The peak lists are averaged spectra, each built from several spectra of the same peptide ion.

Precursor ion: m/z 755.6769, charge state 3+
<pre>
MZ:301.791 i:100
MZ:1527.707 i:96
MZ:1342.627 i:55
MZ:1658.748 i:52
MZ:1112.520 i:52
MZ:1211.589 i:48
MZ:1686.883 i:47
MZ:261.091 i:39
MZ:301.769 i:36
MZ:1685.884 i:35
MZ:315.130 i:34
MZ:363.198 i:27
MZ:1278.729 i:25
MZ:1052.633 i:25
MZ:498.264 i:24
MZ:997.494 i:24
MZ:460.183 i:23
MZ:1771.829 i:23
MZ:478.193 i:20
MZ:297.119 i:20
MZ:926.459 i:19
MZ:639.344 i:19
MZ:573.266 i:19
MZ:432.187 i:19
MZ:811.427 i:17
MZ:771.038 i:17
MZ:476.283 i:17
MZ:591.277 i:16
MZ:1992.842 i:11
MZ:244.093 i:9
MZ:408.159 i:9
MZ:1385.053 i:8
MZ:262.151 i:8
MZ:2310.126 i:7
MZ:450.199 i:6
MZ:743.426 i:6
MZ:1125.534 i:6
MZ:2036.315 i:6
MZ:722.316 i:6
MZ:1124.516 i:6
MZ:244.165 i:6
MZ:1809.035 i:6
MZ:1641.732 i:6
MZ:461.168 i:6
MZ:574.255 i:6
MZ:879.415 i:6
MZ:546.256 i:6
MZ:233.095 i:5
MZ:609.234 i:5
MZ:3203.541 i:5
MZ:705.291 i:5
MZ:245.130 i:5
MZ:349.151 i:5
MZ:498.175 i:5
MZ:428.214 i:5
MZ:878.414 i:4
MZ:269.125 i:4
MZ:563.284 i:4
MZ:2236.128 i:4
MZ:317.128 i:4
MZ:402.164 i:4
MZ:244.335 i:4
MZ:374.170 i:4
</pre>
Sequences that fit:
  ENAYLMGQM(ox)VDADTAYITSR (85%)
  ENAYLM(ox)GQMVDADTAYITSR (15%)
Matched intensity: 38% | From protein: Cystathionine beta-lyase MetC (metC, P06721) | Location: 235-254
Identified fragments (top candidate): b2 244.093; y2 262.151; b3-H2O 297.119; b3 315.130; int. MGQ 317.128; int. NAY 349.151; y3 363.198; int. GQM(ox)V 432.187; a4 450.199; b4-H2O 460.183; b4-NH3 461.168; y4 476.283; b4 478.193; a5 563.284; b5-H2O 573.266; b5-NH3 574.255; b5 591.277; y5 639.344; b6-NH3 705.291; b6 722.316; y7 811.427; y8 926.459; y9 997.494; y10 1112.520; y11 1211.589

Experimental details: The biological material was derived from Escherichia coli. These are HCD spectra.